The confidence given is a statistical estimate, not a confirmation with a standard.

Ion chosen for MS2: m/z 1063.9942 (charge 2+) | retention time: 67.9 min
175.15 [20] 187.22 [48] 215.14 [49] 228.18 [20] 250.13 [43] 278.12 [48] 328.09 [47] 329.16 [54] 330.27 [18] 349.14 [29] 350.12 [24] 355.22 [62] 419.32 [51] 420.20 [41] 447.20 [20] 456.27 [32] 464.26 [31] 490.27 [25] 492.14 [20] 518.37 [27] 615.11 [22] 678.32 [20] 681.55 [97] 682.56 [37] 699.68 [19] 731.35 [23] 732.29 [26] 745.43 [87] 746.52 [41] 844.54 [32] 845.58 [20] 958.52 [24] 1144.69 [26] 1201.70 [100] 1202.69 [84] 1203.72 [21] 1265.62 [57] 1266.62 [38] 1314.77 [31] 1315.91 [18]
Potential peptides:
  TLNYADALGGENYPQTPM(+15.99)R (90%)
Formula: C91H139N25O32S | Calculated monoisotopic mass: 2125.9739 Da | Backbone bonds with an ion: 8 of 18 | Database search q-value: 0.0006 | Protein match: Crh-like protein (FOXG_11947, A0A0J9VMF0) | Position in protein: 185-203 | Organism: Fusarium oxysporum | Observed mass: 2125.974 Da
Fragment ions:
y6+: 745.43
y11+: 1265.62
b3+: 329.16
y3+: 419.32
b2+: 215.14
a2+: 187.22
y6+ 13C: 746.52
y11+ 13C: 1266.62
b8-H2O+: 844.54
a4+: 464.26
b7-NH3+: 732.29
b10-H2O+: 958.52
b7-H2O+: 731.35
b8-H2O+ 13C: 845.58
b4+: 492.14
y1+: 175.15
b6+: 678.32

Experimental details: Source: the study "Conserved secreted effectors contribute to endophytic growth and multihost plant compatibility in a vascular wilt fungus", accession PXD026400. The sample was taken from Fusarium oxysporum f. sp. lycopersici 4287. Sample conditions: strain: 4287; extract: secreted proteins, 3 kDa cutoff concentrate, in-gel trypsin digest. The digesting enzyme was trypsin. Source instrument: LTQ Orbitrap Elite. Fragment m/z values are accurate only to about 0.5.